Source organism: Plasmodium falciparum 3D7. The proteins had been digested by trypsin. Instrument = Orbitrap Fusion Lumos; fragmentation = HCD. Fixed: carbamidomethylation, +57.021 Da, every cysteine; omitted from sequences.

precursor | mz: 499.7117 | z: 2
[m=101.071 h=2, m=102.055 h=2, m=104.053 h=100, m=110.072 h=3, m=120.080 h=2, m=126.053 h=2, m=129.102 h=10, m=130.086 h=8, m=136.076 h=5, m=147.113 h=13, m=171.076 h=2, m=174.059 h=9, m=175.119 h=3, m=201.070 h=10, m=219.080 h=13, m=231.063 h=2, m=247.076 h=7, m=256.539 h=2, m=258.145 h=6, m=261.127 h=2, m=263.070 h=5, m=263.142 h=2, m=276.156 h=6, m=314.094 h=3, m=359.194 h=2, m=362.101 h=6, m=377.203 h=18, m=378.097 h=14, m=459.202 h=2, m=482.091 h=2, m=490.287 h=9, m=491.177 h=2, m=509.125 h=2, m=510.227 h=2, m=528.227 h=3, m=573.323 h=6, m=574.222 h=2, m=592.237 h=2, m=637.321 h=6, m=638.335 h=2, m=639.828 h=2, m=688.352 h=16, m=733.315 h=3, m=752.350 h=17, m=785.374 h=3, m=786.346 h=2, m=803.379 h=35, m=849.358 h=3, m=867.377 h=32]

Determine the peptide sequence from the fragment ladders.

The 2+ precursor at m/z 499.7117 corresponds to a neutral mass of 997.409 Da.

y ions, from the C-terminus, starting at water plus a proton (19.018):
y1 147.113: +128.095 = K
y2 276.156: +129.043 = E
y3 377.203: +101.047 = T
y4 490.287: +113.084 = L/I
y5 637.321: +147.034 = M(+15.99)
y6 752.350: +115.029 = D
y7 867.377: +115.027 = D
Last y -> MH+ (whole peptide): 131.04 = M

b ions, from the N-terminus, starting at a proton (1.007):
b2 247.076: +246.069 = a gap that could be D + M
b3 362.101: +115.025 = D

The spectrum is assigned to MDDM[Oxidation]LTEK, calculated mass 997.410 Da. The mass differences alone cannot distinguish L from I.

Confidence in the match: confident
Interpreted peaks: 102.06 = Imm-E, 104.05 = Imm-M, 129.10 = y1-H2O, 130.09 = y1-NH3, 147.11 = y1, 219.08 = a2, 231.06 = int. DD, 247.08 = b2, 258.15 = y2-H2O, 261.13 = int. M[Oxidation]L, 263.07 = int. DM[Oxidation], 276.16 = y2, 359.19 = y3-H2O, 362.10 = b3, 377.20 = y3, 378.10 = int. DDM[Oxidation], 490.29 = y4, 573.32 = y5-CH4SO, 637.32 = y5, 688.35 = y6-CH4SO, 752.35 = y6, 803.38 = y7-CH4SO, 849.36 = y7-H2O, 867.38 = y7